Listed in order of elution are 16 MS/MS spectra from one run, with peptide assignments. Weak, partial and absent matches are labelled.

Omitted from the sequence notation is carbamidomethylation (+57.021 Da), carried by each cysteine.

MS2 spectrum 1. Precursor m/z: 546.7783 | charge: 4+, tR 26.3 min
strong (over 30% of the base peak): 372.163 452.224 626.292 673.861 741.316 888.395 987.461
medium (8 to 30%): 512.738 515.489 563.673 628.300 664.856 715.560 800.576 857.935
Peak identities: {"452.22": "y3", "626.29": "y5", "741.32": "y6", "888.40": "y7", "987.46": "y8", "372.16": "b3", "857.94": "b16-H2O++"}
Top candidate: AHYVGKLENGKVFDSSYNR (good, 90%)
Modifications: none | Monoisotopic mass: 2183.0760 Da | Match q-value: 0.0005

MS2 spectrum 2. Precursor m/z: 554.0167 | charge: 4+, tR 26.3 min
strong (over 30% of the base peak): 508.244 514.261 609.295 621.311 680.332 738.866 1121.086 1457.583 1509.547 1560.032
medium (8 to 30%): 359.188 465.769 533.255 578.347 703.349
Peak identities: {"508.24": "y4", "609.30": "y5", "680.33": "y6", "514.26": "b9++", "621.31": "b11++", "359.19": "y3-H2O"}
Top candidate: AKNQLDKNDVDYEATMETK (good, 90%)
Modifications: none | Monoisotopic mass: 2212.0318 Da | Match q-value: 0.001

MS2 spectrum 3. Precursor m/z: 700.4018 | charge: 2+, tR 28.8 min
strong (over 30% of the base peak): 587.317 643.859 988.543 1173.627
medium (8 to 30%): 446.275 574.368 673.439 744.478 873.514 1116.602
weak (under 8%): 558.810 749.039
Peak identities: {"446.28": "y4", "574.37": "y5", "673.44": "y6", "744.48": "y7", "873.51": "y8", "988.54": "y9", "1116.60": "y10", "558.81": "y10++", "1173.63": "y11", "587.32": "y11++", "643.86": "y12++"}
Top candidate: IIGQDEAVKAISR (firm, 99%)
Modifications: none | Monoisotopic mass: 1398.7831 Da | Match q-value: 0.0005

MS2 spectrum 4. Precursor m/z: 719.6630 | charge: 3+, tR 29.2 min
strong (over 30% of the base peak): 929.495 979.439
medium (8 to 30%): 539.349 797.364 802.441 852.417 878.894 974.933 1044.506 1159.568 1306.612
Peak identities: {"539.35": "y4", "929.50": "y8", "1044.51": "y9", "1159.57": "y10", "1306.61": "y11", "797.36": "y14++", "878.89": "y15++", "979.44": "y18++"}
Top candidate: AQGGSYGETFDDGAFDHVRK (good, 90%)
Modifications: none | Monoisotopic mass: 2155.9559 Da | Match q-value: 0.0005

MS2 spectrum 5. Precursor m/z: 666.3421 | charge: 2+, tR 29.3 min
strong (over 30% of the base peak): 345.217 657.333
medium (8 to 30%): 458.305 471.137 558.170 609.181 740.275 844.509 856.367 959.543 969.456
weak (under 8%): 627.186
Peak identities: {"345.22": "y3", "458.31": "y4", "844.51": "y8", "959.54": "y9", "471.14": "b4-NH3", "558.17": "b5-NH3", "856.37": "b8-H2O", "969.46": "b9-H2O", "657.33": "parent-H2O++"}
Top candidate: QDEDSSIVIPTK (good, 90%)
Modifications: none | Monoisotopic mass: 1330.6616 Da | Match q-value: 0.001

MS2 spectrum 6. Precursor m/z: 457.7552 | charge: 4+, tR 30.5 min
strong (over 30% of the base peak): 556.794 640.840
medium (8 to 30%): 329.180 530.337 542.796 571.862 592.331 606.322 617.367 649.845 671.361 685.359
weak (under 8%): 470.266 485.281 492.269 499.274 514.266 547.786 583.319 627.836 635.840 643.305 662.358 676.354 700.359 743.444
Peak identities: {"530.34": "y5", "617.37": "y6", "514.27": "b4", "643.31": "b5", "492.27": "b8++", "556.79": "b9++", "606.32": "b10++", "649.85": "b11++", "685.36": "b12++", "329.18": "y3-NH3", "547.79": "b9-H2O++", "640.84": "b11-H2O++", "676.35": "b12-H2O++"}
Top candidate: DREIELRAEVSAIQAK (good, 90%)
Modifications: none | Monoisotopic mass: 1826.9850 Da | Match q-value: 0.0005

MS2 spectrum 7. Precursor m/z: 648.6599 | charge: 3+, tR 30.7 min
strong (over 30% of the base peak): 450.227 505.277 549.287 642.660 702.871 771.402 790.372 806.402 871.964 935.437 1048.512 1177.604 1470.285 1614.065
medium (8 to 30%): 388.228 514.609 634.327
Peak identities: {"450.23": "y4", "549.29": "y5", "806.40": "y7", "935.44": "y8", "1048.51": "y9", "702.87": "y12++", "771.40": "y13++", "505.28": "b9++", "634.33": "b11++", "642.66": "parent-H2O+++"}
Top candidate: DSSIHVKELEEQVESSK (good, 90%)
Modifications: none | Monoisotopic mass: 1942.9484 Da | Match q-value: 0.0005

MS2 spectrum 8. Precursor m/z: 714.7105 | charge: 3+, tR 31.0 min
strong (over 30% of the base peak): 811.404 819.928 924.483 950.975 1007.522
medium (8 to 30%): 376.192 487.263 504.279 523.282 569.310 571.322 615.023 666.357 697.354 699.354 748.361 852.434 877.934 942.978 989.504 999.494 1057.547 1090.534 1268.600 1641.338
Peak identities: {"523.28": "y4", "697.35": "y6", "811.40": "y7", "924.48": "y8", "1268.60": "y11", "819.93": "y14++", "950.98": "y16++", "1007.52": "y17++", "504.28": "b4", "666.36": "b11++", "487.26": "b4-NH3", "852.43": "b15-NH3++", "989.50": "b17-H2O++"}
Top candidate: KIFDIEKDQTLNSSTFQK (good, 90%)
Modifications: none | Monoisotopic mass: 2141.1004 Da | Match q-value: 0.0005

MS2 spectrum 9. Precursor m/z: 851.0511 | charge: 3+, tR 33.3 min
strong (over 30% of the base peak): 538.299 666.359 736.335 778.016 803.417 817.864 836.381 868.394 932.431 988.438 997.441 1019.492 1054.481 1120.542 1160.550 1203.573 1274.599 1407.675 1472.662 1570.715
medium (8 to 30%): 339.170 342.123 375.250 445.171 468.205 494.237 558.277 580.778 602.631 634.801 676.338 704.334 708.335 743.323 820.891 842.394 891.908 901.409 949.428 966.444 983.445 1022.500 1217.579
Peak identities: {"538.30": "y4", "666.36": "y5", "803.42": "y6", "1019.49": "y8", "1120.54": "y9", "736.34": "y12++", "817.86": "y13++", "868.39": "y14++", "997.44": "y16++", "558.28": "b5", "1203.57": "y10-CH4SO", "1407.68": "y12-CH4SO", "704.33": "y12-CH4SO++", "988.44": "y16-H2O++"}
Top candidate: AMQNLEETYGFM(+15.99)TSEHQYISR (good, 90%)
Modifications: oxidation on M12 | Monoisotopic mass: 2550.1155 Da | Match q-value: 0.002

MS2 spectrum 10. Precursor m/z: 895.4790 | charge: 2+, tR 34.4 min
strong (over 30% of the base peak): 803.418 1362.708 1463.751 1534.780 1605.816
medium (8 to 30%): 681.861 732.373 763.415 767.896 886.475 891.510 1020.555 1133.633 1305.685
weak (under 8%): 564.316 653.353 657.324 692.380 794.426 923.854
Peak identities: {"564.32": "y4", "692.38": "y5", "763.42": "y6", "891.51": "y7", "1020.56": "y8", "1133.63": "y9", "1305.69": "y11", "653.35": "y11++", "1362.71": "y12", "681.86": "y12++", "1463.75": "y13", "732.37": "y13++", "1534.78": "y14", "767.90": "y14++", "1605.82": "y15", "803.42": "y15++", "657.32": "b8", "794.43": "y15-H2O++", "886.48": "parent-H2O++"}
Top candidate: ALAATGGDLEKAQEFLR (firm, 99%)
Modifications: none | Monoisotopic mass: 1788.9370 Da | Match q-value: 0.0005

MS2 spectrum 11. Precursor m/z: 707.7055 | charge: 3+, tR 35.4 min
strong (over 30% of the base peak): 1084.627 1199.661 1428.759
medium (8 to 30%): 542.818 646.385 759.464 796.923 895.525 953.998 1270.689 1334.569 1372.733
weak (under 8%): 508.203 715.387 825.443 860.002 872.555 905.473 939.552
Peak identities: {"646.39": "y5", "759.46": "y6", "872.56": "y7", "1084.63": "y9", "542.82": "y9++", "1199.66": "y10", "1270.69": "y11", "1428.76": "y13", "954.00": "y17++"}
Top candidate: TIVSEYGTADPDLLEEKLK (good, 90%)
Modifications: none | Monoisotopic mass: 2120.0889 Da | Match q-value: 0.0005

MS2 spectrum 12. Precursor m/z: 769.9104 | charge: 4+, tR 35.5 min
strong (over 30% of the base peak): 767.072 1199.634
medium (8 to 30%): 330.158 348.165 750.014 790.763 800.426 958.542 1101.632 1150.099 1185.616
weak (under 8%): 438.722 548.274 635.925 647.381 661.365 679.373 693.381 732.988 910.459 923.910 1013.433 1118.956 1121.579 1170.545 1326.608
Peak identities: {"679.37": "y6", "1101.63": "b11", "1121.58": "b22++", "1150.10": "b23++", "767.07": "b23+++", "1199.63": "b24++", "661.37": "y6-H2O", "548.27": "PYSIS internal"}
Top candidate: AGAGVVKYELLKPTSEHGVTGM(+15.99)GVPYSISI (tentative, 60%)

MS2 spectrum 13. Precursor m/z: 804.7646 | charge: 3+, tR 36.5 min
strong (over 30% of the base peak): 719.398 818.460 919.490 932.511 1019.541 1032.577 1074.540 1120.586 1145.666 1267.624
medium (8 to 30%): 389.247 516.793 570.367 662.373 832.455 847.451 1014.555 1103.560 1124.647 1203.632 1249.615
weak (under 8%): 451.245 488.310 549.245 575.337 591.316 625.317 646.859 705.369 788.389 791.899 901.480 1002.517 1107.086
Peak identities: {"488.31": "y4", "575.34": "y5", "662.37": "y6", "719.40": "y7", "818.46": "y8", "932.51": "y9", "1019.54": "y10", "1120.59": "y11", "1267.62": "y12", "591.32": "b5", "705.37": "b6", "919.49": "b8", "1032.58": "b9", "516.79": "b9++", "1145.67": "b10", "646.86": "b11++", "847.45": "b15++", "1002.52": "y10-NH3", "1103.56": "y11-NH3", "1203.63": "y12-CH4SO", "1249.62": "y12-H2O", "625.32": "y12-H2O++", "788.39": "b7-H2O", "901.48": "b8-H2O", "451.25": "b8-H2O++", "1014.56": "b9-H2O"}
Top candidate: TVDFKNTLLIM(+15.99)TSNVGSSVIEK (firm, 99%)
Modifications: oxidation on M11 | Monoisotopic mass: 2411.2618 Da | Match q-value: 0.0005

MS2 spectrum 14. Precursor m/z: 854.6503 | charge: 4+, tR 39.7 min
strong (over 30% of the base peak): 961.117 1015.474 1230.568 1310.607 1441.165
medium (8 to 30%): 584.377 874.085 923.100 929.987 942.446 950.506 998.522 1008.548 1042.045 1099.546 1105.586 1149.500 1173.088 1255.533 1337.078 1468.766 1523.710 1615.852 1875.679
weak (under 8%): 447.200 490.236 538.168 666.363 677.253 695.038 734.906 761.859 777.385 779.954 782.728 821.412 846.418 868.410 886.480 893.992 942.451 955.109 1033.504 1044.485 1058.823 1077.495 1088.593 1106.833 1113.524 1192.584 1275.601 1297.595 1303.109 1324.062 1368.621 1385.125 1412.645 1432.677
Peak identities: {"584.38": "y5", "1105.59": "y9", "1468.77": "y12", "734.91": "y12++", "1615.85": "y13", "886.48": "y15++", "929.99": "y16++", "998.52": "y17++", "1042.05": "y18++", "695.04": "y18+++", "1099.55": "y19++", "1173.09": "y20++", "1310.61": "y22++", "874.09": "y22+++", "923.10": "y23+++", "1412.65": "y24++", "1441.17": "y25++", "961.12": "y25+++", "1015.47": "y26+++", "1088.59": "y9-NH3", "1033.50": "y18-NH3++", "1432.68": "y25-NH3++"}
Top candidate: VSGGAYGGFCDFDSHSGVFSYLSYRDPNLLK (firm, 99%)
Modifications: only the fixed ones | Monoisotopic mass: 3414.5615 Da | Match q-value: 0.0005

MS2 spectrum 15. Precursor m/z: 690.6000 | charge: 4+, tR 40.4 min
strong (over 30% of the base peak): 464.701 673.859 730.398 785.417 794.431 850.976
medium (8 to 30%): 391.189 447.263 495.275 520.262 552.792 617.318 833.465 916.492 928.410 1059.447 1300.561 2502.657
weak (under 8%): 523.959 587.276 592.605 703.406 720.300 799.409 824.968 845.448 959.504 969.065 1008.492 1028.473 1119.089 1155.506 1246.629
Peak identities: {"447.26": "y4", "495.28": "y9++", "552.79": "y10++", "617.32": "y11++", "673.86": "y12++", "730.40": "y13++", "794.43": "y14++", "850.98": "y15++", "916.49": "y16++", "391.19": "b7++", "928.41": "b8", "464.70": "b8++", "1059.45": "b9", "1300.56": "b11", "785.42": "y14-H2O++", "1155.51": "b10-NH3"}
Top candidate: AHPDVFNM(+15.99)MLQILEDGRLTDSKGR (good, 90%)
Modifications: oxidation on M8 | Monoisotopic mass: 2758.3531 Da | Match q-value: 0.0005

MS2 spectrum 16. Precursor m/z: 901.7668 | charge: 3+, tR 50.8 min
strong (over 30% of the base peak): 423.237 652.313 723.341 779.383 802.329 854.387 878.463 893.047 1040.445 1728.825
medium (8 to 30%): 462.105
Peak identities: {"423.24": "y3", "652.31": "y5", "723.34": "y6", "854.39": "y7", "1040.45": "y9"}
Top candidate: (-17.03)-QILIDAVVHAVNEDYGEMANDFTR (tentative, 60%)

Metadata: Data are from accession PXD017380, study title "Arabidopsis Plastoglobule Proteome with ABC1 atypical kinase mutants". The specimen is from Arabidopsis thaliana. Experimental condition: strain: Col-0; time: 2.5 weeks growth; medium: soil, 16 hour photoperiod. Proteolytic enzyme: trypsin. MS/MS acquired on Q Exactive.